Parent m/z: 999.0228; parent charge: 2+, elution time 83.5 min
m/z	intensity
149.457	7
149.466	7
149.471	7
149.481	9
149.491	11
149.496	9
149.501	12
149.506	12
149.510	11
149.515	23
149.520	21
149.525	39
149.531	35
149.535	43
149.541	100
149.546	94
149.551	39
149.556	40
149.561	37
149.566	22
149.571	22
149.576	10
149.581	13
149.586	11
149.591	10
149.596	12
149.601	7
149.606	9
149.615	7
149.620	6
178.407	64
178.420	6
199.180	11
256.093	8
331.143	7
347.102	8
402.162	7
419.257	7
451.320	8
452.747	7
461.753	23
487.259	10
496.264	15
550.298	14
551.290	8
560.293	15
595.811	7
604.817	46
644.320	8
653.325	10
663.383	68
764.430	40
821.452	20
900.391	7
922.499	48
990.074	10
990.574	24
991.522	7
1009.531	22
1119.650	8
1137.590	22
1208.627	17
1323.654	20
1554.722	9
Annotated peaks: 419.257 -> b1, 550.298 -> b2, 663.383 -> b3, 764.430 -> b4, 821.452 -> b5, 922.499 -> b6, 1009.531 -> b7, 1137.590 -> b8, 1208.627 -> b9, 1323.654 -> b10, 1554.722 -> b12, 991.522 -> b7-H2O, 331.143 -> int. C(cam)AV, 347.102 -> int. ADC(cam), 402.162 -> int. SQAD
Best match: (tmtpro)-NMITGTSQADC(cam)AVLIV (prob. 99%)
Mods: a TMTpro tag on the N-terminus and carbamidomethylation on C11
Calculated monoisotopic mass: 1996.0294 Da
Precursor error: +0.8 ppm
Matched intensity: 24%
Bond coverage: 11 of 15
Neutral mass: 1996.031 Da

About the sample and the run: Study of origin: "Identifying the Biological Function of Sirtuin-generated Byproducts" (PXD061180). Sample from Homo sapiens. HCT116 NP-40 lysates treated 30 min with 1 mM metabolite or water, heated 48-58 °C, soluble fraction pooled, SP3 trypsin/LysC digestion, TMTpro labelling, basic RP fractionation (12 fractions), nanoLC-MS/MS on Orbitrap Fusion Lumos, HCD MS2. Conditions of this sample: strain: HCT116; material: cell lysate; extract: soluble fraction after 48-58 °C heat gradient; multiplexed treatments: water control, O-acetyl-ADP-ribose, ADP-ribose, nicotinamide, NAD, AMP (1 mM each). Cleavage enzyme: trypsin. The instrument in this experiment was Orbitrap Fusion Lumos; ions were fragmented by HCD.